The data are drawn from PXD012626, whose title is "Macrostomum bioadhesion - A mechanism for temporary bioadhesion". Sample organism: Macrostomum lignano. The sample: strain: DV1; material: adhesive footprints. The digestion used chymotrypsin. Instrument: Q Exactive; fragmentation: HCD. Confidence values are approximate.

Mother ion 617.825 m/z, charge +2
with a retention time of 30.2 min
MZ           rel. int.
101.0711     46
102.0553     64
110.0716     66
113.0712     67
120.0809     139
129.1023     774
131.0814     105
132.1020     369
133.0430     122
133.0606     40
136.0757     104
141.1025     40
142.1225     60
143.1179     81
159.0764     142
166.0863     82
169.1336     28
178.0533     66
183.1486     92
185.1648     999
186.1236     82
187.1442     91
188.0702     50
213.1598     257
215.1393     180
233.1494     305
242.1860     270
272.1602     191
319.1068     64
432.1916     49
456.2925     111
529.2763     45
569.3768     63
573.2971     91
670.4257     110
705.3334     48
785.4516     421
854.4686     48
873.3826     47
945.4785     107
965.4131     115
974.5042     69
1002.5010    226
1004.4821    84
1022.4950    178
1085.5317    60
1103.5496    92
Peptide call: LVSRLTDC[Carbamidomethyl]GTL
Assignment confidence: confident, 99%
PTMs: carbamidomethylation on C8; Share of listed intensity explained: 62%; Bonds covered: 8 of 10; Observed mass: 1233.635 Da; Order taken from the database: L1-V2, S3-R4
Interpreted peaks:
mz,ion
185.16,a2
785.45,b7
132.10,y1
233.15,y2
213.16,b2
1002.50,b9
272.16,y3-H2O
215.14,y2-H2O
1022.50,y9
159.08,int(GT)
133.04,imm C(cam)
456.29,b4
670.43,b6
945.48,b8
131.08,int(GT-CO)
1103.55,b10
1004.48,y9-H2O
974.50,a9
319.11,int(C[Carbamidomethyl]GT)
569.38,b5
1085.53,b10-H2O
432.19,y4-H2O